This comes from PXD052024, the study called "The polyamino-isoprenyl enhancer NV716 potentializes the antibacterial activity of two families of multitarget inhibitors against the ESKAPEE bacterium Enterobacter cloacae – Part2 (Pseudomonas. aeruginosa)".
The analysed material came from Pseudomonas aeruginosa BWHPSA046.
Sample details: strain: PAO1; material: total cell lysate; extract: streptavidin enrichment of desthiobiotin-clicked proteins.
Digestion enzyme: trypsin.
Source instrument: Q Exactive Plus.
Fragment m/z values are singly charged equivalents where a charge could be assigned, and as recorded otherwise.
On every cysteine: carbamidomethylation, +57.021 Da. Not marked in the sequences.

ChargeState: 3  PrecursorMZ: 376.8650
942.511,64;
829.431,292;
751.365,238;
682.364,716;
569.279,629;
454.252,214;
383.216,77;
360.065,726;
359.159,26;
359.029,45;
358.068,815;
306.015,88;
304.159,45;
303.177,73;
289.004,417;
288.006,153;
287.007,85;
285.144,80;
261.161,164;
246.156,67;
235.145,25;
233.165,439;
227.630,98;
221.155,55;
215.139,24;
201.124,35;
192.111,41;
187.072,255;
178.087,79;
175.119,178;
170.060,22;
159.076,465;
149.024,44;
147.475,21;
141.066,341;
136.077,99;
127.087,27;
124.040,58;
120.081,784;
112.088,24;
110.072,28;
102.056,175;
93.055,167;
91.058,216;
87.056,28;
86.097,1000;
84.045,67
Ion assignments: 175.119 (y1); 246.156 (y2); 383.216 (y3); 192.111 (y3 2+); 454.252 (y4); 227.630 (y4 2+); 569.279 (y5); 285.144 (y5 2+); 682.364 (y6); 829.431 (y7); 942.511 (y8); 187.072 (b2); 159.076 (a2); 233.165 (internal LF-CO); 261.161 (internal LF); 84.045 (E-H2O immonium); 86.097 (L/I immonium); 102.056 (E immonium); 110.072 (H immonium); 112.088 (R-NH3 immonium); 120.081 (F immonium)
Best candidate: GELFLDAHAR (99%)
Calculated monoisotopic mass: 1127.5724 Da
Error: +0.7 ppm
Share of listed intensity explained: 60%
Species: Pseudomonas aeruginosa
Order taken from the database: G1-E2